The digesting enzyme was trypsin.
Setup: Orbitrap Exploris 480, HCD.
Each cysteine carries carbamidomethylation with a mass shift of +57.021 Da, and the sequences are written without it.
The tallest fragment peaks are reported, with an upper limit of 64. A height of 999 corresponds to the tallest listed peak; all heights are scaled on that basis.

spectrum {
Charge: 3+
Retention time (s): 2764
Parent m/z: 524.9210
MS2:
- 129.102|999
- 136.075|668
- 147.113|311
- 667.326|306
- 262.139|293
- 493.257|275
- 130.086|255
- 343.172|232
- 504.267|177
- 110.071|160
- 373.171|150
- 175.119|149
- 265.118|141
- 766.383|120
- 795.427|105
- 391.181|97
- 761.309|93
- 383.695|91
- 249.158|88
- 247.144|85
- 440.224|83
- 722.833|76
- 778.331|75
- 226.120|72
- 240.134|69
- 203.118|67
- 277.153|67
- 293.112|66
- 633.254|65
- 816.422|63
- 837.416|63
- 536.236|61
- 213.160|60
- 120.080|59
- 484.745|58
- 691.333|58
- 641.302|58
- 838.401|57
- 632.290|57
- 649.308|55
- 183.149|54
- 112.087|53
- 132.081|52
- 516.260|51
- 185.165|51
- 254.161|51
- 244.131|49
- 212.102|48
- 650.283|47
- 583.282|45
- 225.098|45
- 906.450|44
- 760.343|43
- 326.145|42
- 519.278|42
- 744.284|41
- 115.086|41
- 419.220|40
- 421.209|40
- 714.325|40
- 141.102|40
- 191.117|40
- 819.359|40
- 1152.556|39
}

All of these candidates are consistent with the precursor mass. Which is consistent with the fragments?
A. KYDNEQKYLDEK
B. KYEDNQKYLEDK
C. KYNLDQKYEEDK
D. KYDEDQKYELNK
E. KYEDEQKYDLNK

B: KYEDNQKYLEDK.

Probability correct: 99%
Fragment ions: y1-H2O = 129.10, imm. Y = 136.08, y1 = 147.11, y5 = 667.33, y2 = 262.14, y1-NH3 = 130.09, y4 = 504.27, y3-H2O = 373.17, int(YE-CO) = 265.12, y6 = 795.43, y3 = 391.18, b6-NH3 = 761.31, int(YL-CO) = 249.16, y11^2 = 722.83, b6 = 778.33, int(YL) = 277.15, int(YE) = 293.11, b5-NH3 = 633.25, b4 = 536.24, y10^2 = 641.30, y10-H2O^2 = 632.29, y2-H2O = 244.13, b5 = 650.28, b9-NH3^2 = 583.28, y7-NH3 = 906.45, b3 = 421.21, y11-NH3^2 = 714.33, y9 = 1152.56